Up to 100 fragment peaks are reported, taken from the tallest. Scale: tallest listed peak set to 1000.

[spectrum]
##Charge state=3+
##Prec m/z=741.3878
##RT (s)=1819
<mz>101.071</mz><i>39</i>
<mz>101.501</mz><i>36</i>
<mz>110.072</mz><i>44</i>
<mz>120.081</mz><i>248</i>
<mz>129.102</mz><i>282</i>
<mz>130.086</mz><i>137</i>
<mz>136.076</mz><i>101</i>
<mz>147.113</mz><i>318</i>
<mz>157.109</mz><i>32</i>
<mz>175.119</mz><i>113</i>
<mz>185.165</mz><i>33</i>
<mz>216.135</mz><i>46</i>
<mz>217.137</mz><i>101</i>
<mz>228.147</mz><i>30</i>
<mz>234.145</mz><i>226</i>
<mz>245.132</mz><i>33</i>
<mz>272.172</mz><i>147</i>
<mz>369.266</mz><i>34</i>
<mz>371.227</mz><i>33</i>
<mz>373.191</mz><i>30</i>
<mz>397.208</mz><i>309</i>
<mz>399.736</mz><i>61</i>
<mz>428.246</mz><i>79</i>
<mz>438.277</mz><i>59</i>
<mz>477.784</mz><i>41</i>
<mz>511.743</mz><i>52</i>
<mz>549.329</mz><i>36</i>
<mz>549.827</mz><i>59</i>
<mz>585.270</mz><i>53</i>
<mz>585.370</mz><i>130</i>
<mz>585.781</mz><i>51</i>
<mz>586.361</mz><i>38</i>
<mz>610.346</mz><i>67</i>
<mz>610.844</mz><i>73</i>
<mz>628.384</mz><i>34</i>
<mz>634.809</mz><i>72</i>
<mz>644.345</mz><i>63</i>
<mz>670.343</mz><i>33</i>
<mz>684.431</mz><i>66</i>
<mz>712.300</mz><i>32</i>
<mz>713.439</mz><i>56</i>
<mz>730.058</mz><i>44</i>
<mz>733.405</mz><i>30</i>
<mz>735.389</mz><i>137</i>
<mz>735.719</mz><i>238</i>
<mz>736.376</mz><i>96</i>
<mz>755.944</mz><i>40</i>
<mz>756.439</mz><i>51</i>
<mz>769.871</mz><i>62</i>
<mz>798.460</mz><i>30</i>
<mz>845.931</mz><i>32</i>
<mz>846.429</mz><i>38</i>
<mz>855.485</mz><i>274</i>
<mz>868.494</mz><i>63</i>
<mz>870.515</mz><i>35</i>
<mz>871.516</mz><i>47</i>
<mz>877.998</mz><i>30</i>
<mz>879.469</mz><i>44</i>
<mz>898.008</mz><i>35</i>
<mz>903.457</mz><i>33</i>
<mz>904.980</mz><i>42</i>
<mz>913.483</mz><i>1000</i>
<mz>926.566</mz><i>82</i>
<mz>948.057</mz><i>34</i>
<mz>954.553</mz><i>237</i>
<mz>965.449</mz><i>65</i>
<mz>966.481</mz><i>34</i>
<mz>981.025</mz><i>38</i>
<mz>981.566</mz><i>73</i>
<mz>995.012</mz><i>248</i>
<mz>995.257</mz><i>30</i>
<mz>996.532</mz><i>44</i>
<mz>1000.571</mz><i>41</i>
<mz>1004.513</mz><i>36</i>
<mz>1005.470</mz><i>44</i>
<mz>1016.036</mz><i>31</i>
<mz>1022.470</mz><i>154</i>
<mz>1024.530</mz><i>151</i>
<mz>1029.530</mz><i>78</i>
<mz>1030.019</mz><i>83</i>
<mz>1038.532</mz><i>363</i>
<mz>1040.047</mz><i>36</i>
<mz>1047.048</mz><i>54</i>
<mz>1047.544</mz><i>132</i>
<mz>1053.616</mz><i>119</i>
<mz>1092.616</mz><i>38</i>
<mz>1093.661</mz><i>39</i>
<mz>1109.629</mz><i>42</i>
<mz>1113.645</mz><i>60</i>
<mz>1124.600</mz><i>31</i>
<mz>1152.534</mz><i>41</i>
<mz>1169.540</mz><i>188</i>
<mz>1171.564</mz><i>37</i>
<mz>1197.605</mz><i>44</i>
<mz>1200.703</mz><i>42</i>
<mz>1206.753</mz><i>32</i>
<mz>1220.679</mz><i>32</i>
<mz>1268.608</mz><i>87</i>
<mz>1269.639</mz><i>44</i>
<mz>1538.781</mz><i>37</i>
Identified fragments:
F immonium: 120.081
y1-H2O: 129.102
y1-NH3: 130.086
Y immonium: 136.076
y1: 147.113
y2-H2O: 216.135
b2: 228.147
y2: 234.145
b7^2: 371.227
y3: 397.208
b8^2: 399.736
b9^2: 428.246
b4: 438.277
b10^2: 477.784
y9^2: 511.743
y10^2: 585.270
y11^2: 634.809
b6: 684.431
y6: 712.300
prec-H2O^3: 735.389
prec-NH3^3: 735.719
b15^2: 755.944
b15^2 iso1: 756.439
y15^2: 769.871
b8: 798.460
b9: 855.485
b18-NH3^2: 904.980
b18^2: 913.483
b10: 954.553
y8: 965.449
b19^2: 995.012
y9: 1022.470
y20-H2O^2: 1024.530
b20-H2O^2: 1029.530
b20-NH3^2: 1030.019
b20^2: 1038.532
b11: 1053.616
y10-NH3: 1152.534
y10: 1169.540
b12: 1200.703
y11: 1268.608
Peptide: RAPIFVGGGVVFGPRPCDYSK [0.99]
Molecular formula: C102H156N28O26S; Calculated monoisotopic mass: 2221.1466 Da; Mass error: -2.3 ppm; Species: Akkermansia muciniphila; Observed mass: 2221.142 Da; Residues whose order the peaks leave open: R1-A2, P3-I4, F5-V6, P14-R15, P16-D18

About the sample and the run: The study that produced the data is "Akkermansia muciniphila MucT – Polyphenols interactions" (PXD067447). The sample was taken from Akkermansia muciniphila ATCC BAA-835. Sample details: strain: MucT (ATCC BAA-835); material: cells; medium: basal medium; treatment: vehicle control; time: 21 h. Digestion protease: trypsin. Note that the data were acquired on Orbitrap Exploris 480 with HCD fragmentation.